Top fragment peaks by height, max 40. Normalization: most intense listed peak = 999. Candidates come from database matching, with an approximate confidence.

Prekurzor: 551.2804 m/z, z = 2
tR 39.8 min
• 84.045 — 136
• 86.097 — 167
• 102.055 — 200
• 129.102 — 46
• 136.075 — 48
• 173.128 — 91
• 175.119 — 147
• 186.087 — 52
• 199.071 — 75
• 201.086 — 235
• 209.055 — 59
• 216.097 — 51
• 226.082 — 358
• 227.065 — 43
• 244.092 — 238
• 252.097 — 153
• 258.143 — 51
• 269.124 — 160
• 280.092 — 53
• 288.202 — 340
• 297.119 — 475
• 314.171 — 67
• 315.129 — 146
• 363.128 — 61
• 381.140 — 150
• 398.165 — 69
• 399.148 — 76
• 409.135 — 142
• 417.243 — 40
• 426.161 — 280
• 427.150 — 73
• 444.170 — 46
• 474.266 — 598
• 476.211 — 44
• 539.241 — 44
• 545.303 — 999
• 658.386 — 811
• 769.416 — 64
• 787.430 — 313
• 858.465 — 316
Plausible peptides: {"ENAELAGELR": "99%"}
Theoretical neutral mass: 1100.5462 Da; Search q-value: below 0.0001; Organism: Bos taurus; Observed mass: 1100.546 Da; Residues the ladder does not order: E1-N2
Peak annotations: y1 = 175.119 | y2 = 288.202 | y3 = 417.243 | y4 = 474.266 | y5 = 545.303 | y6 = 658.386 | y7 = 787.430 | y8 = 858.465 | b2 = 244.092 | b3 = 315.129 | b4 = 444.170 | y7-18 = 769.416 | b2-18 = 226.082 | b2-17 = 227.065 | b3-18 = 297.119 | b4-18 = 426.161 | b5-18 = 539.241 | a1 = 102.055 | a2 = 216.097 | int(NA) = 186.087 | int(AE) = 201.086 | int(AEL) = 314.171 | E-18 immonium = 84.045 | L/I immonium = 86.097

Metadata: Origin (species): Bos taurus. Sample details: strain: German Holstein; material: kidney cortex and medulla; medium: total mixed ration, 15% crude protein. Cleaved with trypsin. Spectrometer: Q Exactive HF.